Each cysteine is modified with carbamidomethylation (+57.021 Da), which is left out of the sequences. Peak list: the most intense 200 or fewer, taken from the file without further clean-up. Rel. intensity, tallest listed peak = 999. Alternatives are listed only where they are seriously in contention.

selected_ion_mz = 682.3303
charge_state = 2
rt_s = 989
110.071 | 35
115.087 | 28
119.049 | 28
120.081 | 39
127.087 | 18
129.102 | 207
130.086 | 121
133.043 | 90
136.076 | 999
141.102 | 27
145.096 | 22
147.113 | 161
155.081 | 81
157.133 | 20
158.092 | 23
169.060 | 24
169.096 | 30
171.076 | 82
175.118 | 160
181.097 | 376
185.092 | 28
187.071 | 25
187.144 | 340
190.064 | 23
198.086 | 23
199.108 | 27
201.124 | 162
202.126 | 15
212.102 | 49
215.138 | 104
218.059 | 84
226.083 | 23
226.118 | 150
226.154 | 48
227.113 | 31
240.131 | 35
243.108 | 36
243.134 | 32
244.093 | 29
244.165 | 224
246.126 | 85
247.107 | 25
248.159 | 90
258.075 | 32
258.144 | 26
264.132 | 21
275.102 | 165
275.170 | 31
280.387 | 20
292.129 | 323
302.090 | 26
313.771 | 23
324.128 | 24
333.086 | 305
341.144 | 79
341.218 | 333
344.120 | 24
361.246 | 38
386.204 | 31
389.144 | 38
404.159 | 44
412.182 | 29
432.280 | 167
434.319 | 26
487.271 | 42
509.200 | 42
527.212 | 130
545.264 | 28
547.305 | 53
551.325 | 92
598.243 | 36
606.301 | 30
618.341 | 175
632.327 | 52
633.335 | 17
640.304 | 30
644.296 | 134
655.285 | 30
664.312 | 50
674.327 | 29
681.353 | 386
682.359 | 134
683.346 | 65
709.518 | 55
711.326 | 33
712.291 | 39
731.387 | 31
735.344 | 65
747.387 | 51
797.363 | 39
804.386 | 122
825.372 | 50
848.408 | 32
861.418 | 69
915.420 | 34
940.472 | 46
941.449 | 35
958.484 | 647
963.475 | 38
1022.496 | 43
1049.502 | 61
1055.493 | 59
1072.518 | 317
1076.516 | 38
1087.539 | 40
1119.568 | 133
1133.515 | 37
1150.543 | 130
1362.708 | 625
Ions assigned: y(1) = 147.113, y(2) = 248.159, y(3) = 361.246, y(4) = 432.280, y(5) = 547.305, y(6) = 618.341, y(7) = 747.387, y(8) = 861.418, y(9) = 958.484, y(10) = 1072.518, b(2) = 292.129, y(1)-H2O = 129.102, y(1)-NH3 = 130.086, y(9)-H2O = 940.472, y(9)-NH3 = 941.449, y(10)-NH3 = 1055.493, b(2)-NH3 = 275.102, b(3)-NH3 = 389.144, a(2) = 264.132, internal-PNE = 341.144, internal-PNEA = 412.182, internal-PNEAD = 527.212, internal-PNEADA = 598.243, Y immonium = 136.076
Potential peptides:
  YQNPNEADALTK	0.99
Modifications: none
Molecular formula: C58H90N16O22
Calculated monoisotopic mass: 1362.6416 Da
Share of listed intensity explained: 39%
Protein: Synaptobrevin homolog YKT6 (552555, A0A7M7TG30)
Protein positions: 131-142
Species: Apis mellifera
Observed mass: 1362.646 Da
Order taken from the database: Y1-Q2

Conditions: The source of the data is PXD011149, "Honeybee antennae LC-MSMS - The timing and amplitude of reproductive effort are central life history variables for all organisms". The analysed material came from Apis mellifera. The peptides result from digestion with trypsin. Instrument | Q Exactive.